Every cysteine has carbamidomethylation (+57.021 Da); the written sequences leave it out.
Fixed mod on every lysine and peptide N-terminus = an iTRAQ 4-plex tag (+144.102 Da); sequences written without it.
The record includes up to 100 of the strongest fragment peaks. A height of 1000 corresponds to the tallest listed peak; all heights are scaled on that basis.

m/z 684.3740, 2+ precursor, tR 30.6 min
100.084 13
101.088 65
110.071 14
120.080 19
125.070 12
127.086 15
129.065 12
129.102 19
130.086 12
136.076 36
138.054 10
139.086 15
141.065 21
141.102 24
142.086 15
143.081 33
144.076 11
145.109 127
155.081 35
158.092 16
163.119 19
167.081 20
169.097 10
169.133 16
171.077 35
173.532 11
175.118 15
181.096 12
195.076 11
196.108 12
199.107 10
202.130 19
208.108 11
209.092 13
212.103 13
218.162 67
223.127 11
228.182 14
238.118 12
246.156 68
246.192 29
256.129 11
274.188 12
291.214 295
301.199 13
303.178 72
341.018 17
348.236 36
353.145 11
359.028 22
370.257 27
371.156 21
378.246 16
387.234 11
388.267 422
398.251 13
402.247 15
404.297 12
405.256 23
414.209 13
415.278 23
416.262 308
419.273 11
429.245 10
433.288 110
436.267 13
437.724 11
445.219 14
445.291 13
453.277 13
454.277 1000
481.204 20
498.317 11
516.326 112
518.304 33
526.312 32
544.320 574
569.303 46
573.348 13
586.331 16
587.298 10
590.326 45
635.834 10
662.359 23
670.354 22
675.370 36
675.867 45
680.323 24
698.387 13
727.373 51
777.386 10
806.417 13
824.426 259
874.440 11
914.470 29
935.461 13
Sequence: TGLQPGTDYK (almost certain)
Formula: C55[13C]6H98N14[15N]2O19
Precursor mass error: -0.1 ppm
Share of listed intensity explained: 75%
Cleavages seen: 9 of 9
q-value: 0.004
From protein: Fibronectin (FN1, P02751)
Cleavage: one end was not made by the enzyme
Matched peaks:
y1	291.21
y2	454.28
y3	569.30
y4	670.35
y5	727.37
y6	824.43
b1	246.16
b2	303.18
b3	416.26
b4	544.32
b6	698.39
b8	914.47
y1-NH3	274.19
y2-H2O	436.27
y6-H2O	806.42
y7-NH3	935.46
b3-H2O	398.25
b4-H2O	526.31
a1	218.16
a3	388.27
a4	516.33
precursor-H2O(2+)	675.37
PG-CO internal	127.09
PG internal	155.08
PGT-H2O internal	238.12
PGT internal	256.13
PGTD internal	371.16
immonium Y	136.08
whole tag	145.11
precursor-H2O(2+) M+1	675.87

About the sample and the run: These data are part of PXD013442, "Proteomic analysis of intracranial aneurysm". Species of origin: Homo sapiens. The sample: material: brain vessel tissue; groups in itraq mix: control and three intracranial aneurysm subgroups (pooled). The digesting enzyme was trypsin. Precursors were fragmented using HCD; instrument: LTQ Orbitrap.